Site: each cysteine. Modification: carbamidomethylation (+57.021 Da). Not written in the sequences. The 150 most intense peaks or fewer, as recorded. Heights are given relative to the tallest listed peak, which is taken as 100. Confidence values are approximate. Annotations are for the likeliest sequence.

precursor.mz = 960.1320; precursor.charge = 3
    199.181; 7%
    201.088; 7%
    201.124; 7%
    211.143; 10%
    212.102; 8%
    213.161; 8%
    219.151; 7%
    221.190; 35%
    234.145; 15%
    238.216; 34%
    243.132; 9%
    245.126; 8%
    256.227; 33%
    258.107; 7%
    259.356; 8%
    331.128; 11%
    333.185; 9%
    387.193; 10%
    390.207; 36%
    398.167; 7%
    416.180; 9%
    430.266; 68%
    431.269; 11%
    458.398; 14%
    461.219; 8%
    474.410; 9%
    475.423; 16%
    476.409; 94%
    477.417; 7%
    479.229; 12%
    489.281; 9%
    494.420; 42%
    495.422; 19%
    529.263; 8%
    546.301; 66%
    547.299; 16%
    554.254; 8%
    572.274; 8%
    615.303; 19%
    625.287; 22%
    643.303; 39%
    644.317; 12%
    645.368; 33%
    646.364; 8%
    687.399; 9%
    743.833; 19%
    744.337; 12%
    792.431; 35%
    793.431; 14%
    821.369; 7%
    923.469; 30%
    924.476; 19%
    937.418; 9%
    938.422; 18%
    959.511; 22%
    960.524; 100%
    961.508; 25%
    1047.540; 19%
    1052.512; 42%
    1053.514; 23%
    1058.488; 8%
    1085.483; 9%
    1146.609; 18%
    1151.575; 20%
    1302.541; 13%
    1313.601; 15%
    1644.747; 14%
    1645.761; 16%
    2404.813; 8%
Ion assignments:
333.185,y3
390.207,y4
489.281,y5
546.301,y6
645.368,y7
792.431,y8
923.469,y9
1052.512,y10
1151.575,y11
1644.747,y16
416.180,b5
643.303,b8
245.126,y2-17
529.263,y6-17
212.102,b3-18
398.167,b5-18
625.287,b8-18
615.303,a8
258.107,int(AGE)
479.229,int(PFFS)
793.431,y8 iso1
924.476,y9 iso1
1053.514,y10 iso1
1645.761,y16 iso1
Best hit: ASAGEAGVPFFSISGSDFVEMFVGVGASR (confidence 90%)
Mods: none; Elemental formula: C129H192N32O41S; Theoretical neutral mass: 2877.3643 Da; Error: +3.4 ppm; Cleavages seen: 12 of 28; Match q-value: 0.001; Source protein: ATP-dependent zinc metalloprotease FtsH (ftsH, A0ABN3ZFS3); Protein positions: 213-241; Observed mass: 2877.374 Da

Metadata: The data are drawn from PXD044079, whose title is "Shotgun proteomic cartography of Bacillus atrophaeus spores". Derived from Bacillus atrophaeus ATCC 9372. Recorded for this sample: strain: ATCC 9372; material: spores; extract: SDS-PAGE single band, trypsin digest. The digestion used trypsin. Instrument for these spectra: Q Exactive HF.